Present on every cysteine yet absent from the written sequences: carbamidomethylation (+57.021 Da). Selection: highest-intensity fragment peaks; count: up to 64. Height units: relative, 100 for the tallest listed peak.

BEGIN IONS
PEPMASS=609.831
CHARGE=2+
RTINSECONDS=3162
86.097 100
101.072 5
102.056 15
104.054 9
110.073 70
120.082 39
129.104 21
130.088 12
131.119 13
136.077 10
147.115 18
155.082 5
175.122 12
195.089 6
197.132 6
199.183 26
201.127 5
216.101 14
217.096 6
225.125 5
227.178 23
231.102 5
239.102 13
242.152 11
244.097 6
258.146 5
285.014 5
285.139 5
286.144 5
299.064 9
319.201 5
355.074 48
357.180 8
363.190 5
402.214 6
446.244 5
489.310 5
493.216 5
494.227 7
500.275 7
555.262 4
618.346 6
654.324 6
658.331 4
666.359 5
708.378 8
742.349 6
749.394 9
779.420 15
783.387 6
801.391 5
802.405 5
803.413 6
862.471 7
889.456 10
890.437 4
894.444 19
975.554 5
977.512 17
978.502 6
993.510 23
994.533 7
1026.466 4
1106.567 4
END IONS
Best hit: LQDLMEGLTAK, 0.99
Explained intensity: 33%; Cleavages seen: 7 of 10; Protein: DNA topoisomerase 1 (TOP1, P11387); Taxon: Homo sapiens; Termini: one end was not made by the enzyme; Residues the ladder does not order: L1-Q2, G7-L8, T9-A10
Fragment assignments: [(86.097, "imm(L/I)"), (101.072, "imm(Q)"), (102.056, "imm(E)"), (104.054, "imm(M)"), (129.104, "y1-H2O"), (130.088, "y1-NH3"), (147.115, "y1"), (201.127, "y2-NH3"), (225.125, "b2-NH3"), (242.152, "b2"), (319.201, "y3"), (357.180, "b3"), (489.310, "y5"), (618.346, "y6"), (749.394, "y7"), (862.471, "y8"), (977.512, "y9")]

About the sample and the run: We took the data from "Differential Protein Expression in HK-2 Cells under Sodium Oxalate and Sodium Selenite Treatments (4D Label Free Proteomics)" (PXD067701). The sample analysed here came from Homo sapiens. The proteins had been digested by trypsin. Note that the data were acquired on Q Exactive with HCD fragmentation.